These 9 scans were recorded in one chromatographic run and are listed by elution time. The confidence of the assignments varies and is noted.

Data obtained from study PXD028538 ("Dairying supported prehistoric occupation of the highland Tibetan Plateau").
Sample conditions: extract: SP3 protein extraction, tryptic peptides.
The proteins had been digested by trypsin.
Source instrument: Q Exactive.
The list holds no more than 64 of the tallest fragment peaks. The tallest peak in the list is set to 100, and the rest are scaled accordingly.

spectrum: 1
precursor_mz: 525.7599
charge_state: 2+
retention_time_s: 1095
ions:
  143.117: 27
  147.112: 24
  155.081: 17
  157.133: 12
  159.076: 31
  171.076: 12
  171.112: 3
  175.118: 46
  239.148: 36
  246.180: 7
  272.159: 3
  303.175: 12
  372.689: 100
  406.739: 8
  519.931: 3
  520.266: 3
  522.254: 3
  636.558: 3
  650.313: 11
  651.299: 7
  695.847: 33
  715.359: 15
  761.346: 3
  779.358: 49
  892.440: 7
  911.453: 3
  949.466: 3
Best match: TGLQ(deam)QM(ox)EVK
Certainty: fair, 75%
Next best: TGLQQ(deam)M(ox)EVK [speculative, 25%]
Positional isomers that this scan does not fully resolve.
Peak labels (best match): y1 +K (147.112); y2 +V (246.180); y4 +M(ox)E (522.254); y5 +Q (650.313); y6 +Q(deam) (779.358); y7 +L (892.440); y8 +G (949.466); b2 +TG (159.076); b3 +L (272.159); y6-CH4SO (715.359); y6-H2O (761.346)

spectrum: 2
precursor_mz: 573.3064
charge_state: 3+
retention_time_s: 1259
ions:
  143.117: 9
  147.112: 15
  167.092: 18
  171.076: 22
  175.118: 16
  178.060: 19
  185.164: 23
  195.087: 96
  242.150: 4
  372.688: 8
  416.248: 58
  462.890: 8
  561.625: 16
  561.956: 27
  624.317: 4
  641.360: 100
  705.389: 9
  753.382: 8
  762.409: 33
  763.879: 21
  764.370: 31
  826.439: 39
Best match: GHNGLDGLKGQPGAP(ox)GVK
Certainty: speculative, 35%
Peak labels: y1 +K (147.112); y4 +P(ox)GV (416.248); y7 +PGA (641.360); y9 +GQ (826.439); y15++ (705.389); y16++ +N (762.409); b2 +GH (195.087); b8 (764.370); a2 (167.092); int(P(ox)G) (171.076)

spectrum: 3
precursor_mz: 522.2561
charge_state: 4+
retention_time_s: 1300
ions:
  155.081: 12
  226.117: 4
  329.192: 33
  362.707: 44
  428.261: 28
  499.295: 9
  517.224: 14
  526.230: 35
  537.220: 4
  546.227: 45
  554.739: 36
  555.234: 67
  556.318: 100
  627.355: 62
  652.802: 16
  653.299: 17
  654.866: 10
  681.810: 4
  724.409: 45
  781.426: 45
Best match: no reliable match

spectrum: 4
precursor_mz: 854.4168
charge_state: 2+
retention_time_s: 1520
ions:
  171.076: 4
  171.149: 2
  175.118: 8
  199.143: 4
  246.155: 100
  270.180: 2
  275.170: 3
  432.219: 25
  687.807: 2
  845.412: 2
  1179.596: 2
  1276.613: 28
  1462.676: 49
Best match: VVALSGGYEREDAN(deam)AR
Certainty: good, 90%
Intensity explained: 95%
Backbone bonds with an ion: 5 of 15
Peak labels: y1 +R (175.118); y2 +A (246.155); y4 +AN(deam) (432.219); b2 +VV (199.143); b3 +A (270.180); b12 (1276.613); b14 +AN(deam) (1462.676); a2 (171.149); parent-H2O++ (845.412)

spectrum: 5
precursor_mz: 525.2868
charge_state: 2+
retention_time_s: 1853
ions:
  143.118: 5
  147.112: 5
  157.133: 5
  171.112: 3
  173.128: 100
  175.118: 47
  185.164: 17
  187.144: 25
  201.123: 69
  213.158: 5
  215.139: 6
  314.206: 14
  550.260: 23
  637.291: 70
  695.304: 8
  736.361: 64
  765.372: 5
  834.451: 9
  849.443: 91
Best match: TVIVSP(ox)FDR
Certainty: speculative, 35%
Next best: TVLVSP(ox)FDR [speculative, 35%]
Mass alone cannot separate the I and L versions.
Peak labels (best match): y1 +R (175.118); y4 +P(ox)FD (550.260); y5 +S (637.291); y6 +V (736.361); y7 +I (849.443); b2 +TV (201.123); b3 +I (314.206); a2 (173.128); int(VI-CO) (185.164); int(VI) (213.158)

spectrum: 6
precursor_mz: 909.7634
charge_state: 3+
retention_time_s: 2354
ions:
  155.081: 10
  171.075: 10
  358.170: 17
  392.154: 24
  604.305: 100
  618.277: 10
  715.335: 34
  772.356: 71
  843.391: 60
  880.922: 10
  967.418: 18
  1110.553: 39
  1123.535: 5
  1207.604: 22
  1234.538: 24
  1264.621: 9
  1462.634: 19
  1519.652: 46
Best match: QGPSGASGERGPPGPMGPPGLAGPP(ox)GESGR
Certainty: speculative, 35%
Peak labels: y6 (618.277); y7 +P (715.335); y7++ (358.170); y8 +G (772.356); y9 +A (843.391); y12 +PGL (1110.553); y13 +P (1207.604); y13++ (604.305); y14 +G (1264.621); b11-NH3 (967.418); int(GP) (155.081); int(P(ox)G) (171.075)

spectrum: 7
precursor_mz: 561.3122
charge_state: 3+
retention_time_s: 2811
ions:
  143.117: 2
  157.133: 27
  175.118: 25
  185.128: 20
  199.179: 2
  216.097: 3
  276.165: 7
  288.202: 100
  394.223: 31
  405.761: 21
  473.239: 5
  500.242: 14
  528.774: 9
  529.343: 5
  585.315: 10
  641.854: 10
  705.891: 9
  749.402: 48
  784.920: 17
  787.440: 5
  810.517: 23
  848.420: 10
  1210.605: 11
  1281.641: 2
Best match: IASGALLGPDQ(deam)RVN(deam)LR
Certainty: good, 95%
Intensity explained: 78%
Backbone bonds with an ion: 9 of 15
Peak labels: y1 +R (175.118); y2 +L (288.202); y6 (787.440); y6++ (394.223); y9++ +GPD (528.774); y10++ +L (585.315); y11++ +L (641.854); y13++ +GA (705.891); y14++ +S (749.402); y15++ +A (784.920); b2 +IA (185.128); a2 (157.133); int(ASG) (216.097); int(DQ(deam)RV) (500.242)

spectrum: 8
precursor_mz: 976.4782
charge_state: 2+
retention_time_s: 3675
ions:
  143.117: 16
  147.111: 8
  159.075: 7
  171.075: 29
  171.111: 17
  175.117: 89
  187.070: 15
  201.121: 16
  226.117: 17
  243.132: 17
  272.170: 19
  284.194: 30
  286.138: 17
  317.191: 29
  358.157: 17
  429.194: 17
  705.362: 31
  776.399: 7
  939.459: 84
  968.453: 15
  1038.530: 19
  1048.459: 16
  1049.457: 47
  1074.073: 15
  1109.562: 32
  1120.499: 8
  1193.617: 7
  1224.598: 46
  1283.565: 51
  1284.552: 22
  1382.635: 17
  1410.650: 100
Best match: IEDALGEDAVYAGAAAFP(ox)R
Certainty: speculative, 25%
Peak labels: y1 +R (175.117); y7 (705.362); y8 +A (776.399); y9 +Y (939.459); y10 +V (1038.530); y11 +A (1109.562); y12 +D (1224.598); y14 +GE (1410.650); b2 +IE (243.132); b3 +D (358.157); b4 +A (429.194); int(LG-CO) (143.117); int(DA-CO) (159.075); int(LG) (171.111); int(DA) (187.070); int(DAV) (286.138)

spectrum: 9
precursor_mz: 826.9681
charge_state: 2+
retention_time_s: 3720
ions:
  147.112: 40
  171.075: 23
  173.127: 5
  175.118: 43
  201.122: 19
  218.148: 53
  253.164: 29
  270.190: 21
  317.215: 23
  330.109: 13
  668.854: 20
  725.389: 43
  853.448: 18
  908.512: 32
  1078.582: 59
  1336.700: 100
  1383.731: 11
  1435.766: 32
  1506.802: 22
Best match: LRPELLGEIQ(deam)ADVAK
Certainty: good, 85%
Intensity explained: 66%
Backbone bonds with an ion: 5 of 14
Peak labels: y1 +K (147.112); y2 +A (218.148); y3 +V (317.215); y13 (1383.731); b2 +LR (270.190); b8 (908.512); b12 (1336.700); b12++ (668.854); b13 +V (1435.766); b14 +A (1506.802); y2-NH3 (201.122); b2-NH3 (253.164)